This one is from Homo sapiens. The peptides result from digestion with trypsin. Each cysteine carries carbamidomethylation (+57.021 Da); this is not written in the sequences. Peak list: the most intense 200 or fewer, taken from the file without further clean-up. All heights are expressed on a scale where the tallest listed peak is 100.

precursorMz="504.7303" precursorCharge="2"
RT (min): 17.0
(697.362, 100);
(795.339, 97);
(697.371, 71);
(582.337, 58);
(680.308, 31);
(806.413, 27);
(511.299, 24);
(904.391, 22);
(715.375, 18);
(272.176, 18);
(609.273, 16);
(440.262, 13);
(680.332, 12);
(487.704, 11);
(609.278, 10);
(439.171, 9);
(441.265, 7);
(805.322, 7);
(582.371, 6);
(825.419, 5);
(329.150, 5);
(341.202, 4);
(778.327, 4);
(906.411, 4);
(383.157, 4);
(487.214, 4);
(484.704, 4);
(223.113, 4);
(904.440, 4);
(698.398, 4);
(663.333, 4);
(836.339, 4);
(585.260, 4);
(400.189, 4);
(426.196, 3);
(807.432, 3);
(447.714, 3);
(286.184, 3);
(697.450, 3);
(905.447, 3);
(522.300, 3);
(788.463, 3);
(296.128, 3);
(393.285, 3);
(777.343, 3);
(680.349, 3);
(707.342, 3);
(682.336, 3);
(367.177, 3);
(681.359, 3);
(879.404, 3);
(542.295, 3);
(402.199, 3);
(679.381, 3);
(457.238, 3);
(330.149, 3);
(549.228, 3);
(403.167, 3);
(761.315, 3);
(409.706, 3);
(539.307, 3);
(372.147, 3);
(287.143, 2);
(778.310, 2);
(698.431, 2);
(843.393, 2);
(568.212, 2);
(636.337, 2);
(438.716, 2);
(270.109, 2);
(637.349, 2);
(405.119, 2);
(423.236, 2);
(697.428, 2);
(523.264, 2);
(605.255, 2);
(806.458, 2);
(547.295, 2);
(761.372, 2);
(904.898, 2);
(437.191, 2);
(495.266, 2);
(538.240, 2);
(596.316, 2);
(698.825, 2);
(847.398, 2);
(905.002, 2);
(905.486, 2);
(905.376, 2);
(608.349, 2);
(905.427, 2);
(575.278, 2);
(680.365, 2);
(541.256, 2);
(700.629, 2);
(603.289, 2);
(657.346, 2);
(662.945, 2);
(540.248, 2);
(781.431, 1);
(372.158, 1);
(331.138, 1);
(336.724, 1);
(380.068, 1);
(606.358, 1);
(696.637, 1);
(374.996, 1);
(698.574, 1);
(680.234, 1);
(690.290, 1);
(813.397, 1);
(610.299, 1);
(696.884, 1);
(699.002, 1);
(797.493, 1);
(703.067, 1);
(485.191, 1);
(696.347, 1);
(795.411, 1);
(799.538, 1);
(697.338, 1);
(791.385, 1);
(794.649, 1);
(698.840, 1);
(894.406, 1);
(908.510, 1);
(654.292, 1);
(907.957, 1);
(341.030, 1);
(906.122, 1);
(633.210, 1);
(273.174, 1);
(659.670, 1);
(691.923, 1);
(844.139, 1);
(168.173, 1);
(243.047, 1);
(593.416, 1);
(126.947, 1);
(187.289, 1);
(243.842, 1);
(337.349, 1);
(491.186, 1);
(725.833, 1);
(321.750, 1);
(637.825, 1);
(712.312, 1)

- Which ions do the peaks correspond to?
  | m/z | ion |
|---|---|
| 272.176 | y2 |
| 439.171 | y3 |
| 538.240 | y4 |
| 609.273 | y5 |
| 680.308 | y6 |
| 795.339 | y7 |
| 894.406 | y8 |
| 447.714 | y8++ |
| 329.150 | b3 |
| 400.189 | b4 |
| 440.262 | y4-H3PO4 |
| 511.299 | y5-H3PO4 |
| 582.337 | y6-H3PO4 |
| 697.362 | y7-H3PO4 |
| 777.343 | y7-H2O |
| 778.310 | y7-NH3 |
| 383.157 | b4-NH3 |
| 441.265 | y4-H3PO4 iso1 |

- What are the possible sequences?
  NVDAAVS[Phospho]PR
Confidence: 0.99
Not ruled out: none close

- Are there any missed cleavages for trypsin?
  Count: 0.